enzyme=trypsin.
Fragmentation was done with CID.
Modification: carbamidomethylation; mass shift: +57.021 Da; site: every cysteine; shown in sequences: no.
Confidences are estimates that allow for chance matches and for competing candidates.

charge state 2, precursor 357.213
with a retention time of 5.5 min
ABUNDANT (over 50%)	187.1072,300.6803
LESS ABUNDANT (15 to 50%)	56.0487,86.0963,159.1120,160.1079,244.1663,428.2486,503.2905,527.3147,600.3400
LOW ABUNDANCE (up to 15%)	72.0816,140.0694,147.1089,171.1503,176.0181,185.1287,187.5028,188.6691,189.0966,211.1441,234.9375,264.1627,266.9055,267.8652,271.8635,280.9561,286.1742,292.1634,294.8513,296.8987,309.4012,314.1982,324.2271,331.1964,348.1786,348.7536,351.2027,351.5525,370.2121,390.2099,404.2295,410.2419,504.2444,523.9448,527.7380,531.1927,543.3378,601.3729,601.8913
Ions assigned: 244.1663 [y2 +PK], 428.2486 [y4 +SP], 527.3147 [y5 +V], 264.1627 [y5++], 187.1072 [b2 +SV], 286.1742 [b3 +V], 410.2419 [y4-H2O], 159.1120 [a2], 72.0816 [imm V]
Leading candidate: SVVSPPK
Reliability: 0.60